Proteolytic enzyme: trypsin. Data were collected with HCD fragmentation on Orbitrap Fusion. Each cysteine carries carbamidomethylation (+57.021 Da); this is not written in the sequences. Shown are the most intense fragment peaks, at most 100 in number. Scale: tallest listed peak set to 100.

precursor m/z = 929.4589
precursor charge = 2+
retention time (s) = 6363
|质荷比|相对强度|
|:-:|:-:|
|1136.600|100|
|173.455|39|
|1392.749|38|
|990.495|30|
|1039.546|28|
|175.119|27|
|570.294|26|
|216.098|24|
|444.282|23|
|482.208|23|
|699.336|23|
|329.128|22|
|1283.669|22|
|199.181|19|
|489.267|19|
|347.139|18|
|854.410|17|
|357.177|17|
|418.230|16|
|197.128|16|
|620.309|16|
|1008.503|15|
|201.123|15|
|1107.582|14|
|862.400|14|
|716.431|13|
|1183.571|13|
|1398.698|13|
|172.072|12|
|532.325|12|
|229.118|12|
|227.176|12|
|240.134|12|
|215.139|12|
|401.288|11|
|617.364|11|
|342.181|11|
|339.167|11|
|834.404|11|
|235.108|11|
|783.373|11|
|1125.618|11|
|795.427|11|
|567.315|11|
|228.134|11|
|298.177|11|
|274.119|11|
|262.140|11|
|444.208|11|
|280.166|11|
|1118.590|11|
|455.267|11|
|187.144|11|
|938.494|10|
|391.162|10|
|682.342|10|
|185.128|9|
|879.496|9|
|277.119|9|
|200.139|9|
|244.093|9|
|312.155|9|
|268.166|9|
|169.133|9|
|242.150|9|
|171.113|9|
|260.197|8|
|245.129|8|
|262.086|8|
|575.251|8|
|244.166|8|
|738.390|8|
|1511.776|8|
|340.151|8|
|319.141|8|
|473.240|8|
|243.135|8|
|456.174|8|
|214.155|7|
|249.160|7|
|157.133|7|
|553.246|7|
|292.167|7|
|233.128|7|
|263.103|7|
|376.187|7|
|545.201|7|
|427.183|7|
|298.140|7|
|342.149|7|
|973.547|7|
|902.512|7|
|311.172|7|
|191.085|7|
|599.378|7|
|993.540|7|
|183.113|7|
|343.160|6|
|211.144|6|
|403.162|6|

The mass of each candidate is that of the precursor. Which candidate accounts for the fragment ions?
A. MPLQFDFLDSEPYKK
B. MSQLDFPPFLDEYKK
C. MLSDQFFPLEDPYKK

Which one? B, MSQLDFPPFLDEYKK. Count of matched b and y ions: 1 for A, 10 for B and 4 for C.

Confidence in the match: very high
What each peak is:
y4 567.32
y5 682.34
y6 795.43
y8 1039.55
y9 1136.60
y10 1283.67
y11 1398.70
y12 1511.78
b3 347.14
b5 575.25
y9-H2O 1118.59
b3-H2O 329.13
a2 191.09
a3 319.14
internal FPP 342.18
internal QLD 357.18
internal LDF 376.19
internal SQLD 444.21
internal PPFL 455.27
internal LDFP 473.24
internal PPFLD 570.29
internal PPFLDE 699.34